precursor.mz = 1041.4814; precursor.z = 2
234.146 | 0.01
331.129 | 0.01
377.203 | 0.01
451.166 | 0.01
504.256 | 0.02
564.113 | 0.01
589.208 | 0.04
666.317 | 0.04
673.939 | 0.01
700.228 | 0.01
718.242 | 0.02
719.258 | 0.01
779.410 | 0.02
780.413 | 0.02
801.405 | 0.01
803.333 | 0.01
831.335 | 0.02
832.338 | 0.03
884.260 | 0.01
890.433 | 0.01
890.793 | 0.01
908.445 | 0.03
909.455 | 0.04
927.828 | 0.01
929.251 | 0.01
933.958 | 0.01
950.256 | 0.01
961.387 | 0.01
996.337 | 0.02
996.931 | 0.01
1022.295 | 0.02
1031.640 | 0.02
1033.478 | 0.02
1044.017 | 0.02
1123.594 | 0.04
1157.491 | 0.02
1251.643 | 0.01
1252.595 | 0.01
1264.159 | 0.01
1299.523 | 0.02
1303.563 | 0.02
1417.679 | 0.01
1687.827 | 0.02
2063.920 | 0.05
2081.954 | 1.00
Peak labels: 2081.954 (p+), 589.208 (b5+), 666.317 (y5+), 909.455 (y7+ isotope), 908.445 (y7+), 779.410 (y6+), 718.242 (b6+), 1157.491 (b9-NH3+), 831.335 (b7+), 1303.563 (b10+), 331.129 (b3+), 1251.643 (y9+), 890.433 (y7-H2O+)
Peptide matches:
1) SENEEELEK(+86.04)ELYQEAR | 0.40
2) none of these | 0.60

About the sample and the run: Sample origin: Mus musculus. Kidney tissue ground in liquid nitrogen and lysed in 8 M urea with deacetylase inhibitors (NAM, TSA). Proteins reduced with DTT, alkylated with iodoacetamide and digested with trypsin. Lactyl-lysine peptides enriched, analysed by LC-MS/MS on a timsTOF Pro. The sample: material: kidney. Peptides were generated by digestion with trypsin. Analysis was carried out on timsTOF Pro. Fragment m/z values are singly charged equivalents where a charge could be assigned, and as recorded otherwise.